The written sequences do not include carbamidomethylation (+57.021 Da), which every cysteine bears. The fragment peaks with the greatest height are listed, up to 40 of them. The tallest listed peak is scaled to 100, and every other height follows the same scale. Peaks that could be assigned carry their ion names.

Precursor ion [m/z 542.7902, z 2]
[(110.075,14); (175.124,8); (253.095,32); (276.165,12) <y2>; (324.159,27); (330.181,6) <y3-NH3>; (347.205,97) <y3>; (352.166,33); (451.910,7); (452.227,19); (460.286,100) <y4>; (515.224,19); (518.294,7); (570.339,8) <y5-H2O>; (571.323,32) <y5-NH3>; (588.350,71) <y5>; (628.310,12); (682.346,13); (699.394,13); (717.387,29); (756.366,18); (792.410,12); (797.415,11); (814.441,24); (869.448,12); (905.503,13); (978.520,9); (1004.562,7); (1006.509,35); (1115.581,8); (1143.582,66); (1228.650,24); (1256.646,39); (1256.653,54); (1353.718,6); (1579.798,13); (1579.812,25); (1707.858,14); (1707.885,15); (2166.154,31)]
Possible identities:
- QPSPSQLATR (0.90)
Monoisotopic mass: 1083.5673 Da; Intensity explained: 33%; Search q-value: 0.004; Order taken from the database: Q1-S5, T9-R10

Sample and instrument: The enzyme used for digestion was trypsin.